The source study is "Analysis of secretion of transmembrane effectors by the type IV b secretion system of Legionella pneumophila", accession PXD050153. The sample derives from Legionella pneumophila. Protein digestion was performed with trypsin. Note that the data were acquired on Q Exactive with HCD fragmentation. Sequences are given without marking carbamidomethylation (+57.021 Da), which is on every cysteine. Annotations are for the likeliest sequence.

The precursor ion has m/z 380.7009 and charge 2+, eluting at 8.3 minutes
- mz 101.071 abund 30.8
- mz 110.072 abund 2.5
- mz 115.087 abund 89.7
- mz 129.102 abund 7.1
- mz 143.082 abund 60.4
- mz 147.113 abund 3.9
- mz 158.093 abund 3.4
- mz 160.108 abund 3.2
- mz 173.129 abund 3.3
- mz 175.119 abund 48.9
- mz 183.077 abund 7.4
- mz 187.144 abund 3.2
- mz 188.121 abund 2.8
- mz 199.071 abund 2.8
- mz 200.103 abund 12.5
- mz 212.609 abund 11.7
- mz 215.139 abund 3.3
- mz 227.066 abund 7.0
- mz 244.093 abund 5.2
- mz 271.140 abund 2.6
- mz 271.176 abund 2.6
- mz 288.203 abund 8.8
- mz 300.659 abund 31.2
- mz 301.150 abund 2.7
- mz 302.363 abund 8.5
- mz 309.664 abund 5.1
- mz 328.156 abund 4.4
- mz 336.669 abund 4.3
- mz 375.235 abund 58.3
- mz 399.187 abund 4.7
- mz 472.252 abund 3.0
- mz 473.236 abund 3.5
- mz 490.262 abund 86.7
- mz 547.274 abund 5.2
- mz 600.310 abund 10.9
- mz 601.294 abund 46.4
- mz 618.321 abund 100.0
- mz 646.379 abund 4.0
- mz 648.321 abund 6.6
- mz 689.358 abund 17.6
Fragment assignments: [(101.071, "immonium Q"), (115.087, "a2"), (143.082, "b2"), (158.093, "y1-NH3"), (175.119, "y1"), (200.103, "int(AQ)"), (244.093, "int(QD)"), (271.140, "b3"), (271.176, "y2-NH3"), (288.203, "y2"), (300.659, "y5-H2O 2+"), (301.150, "y5-NH3 2+"), (309.664, "y5 2+"), (336.669, "y6-NH3 2+"), (375.235, "y3"), (472.252, "y4-H2O"), (473.236, "y4-NH3"), (490.262, "y4"), (600.310, "y5-H2O"), (601.294, "y5-NH3"), (618.321, "y5"), (689.358, "y6")]
Sequences that fit:
1. AAQDSIR - 99%
Modified residues: none
Formula: C30H53N11O12
Calculated monoisotopic mass: 759.3875 Da
Backbone bonds with an ion: 6 of 6
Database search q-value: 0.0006
Organism: Legionella pneumophila
Residues whose order the peaks leave open: none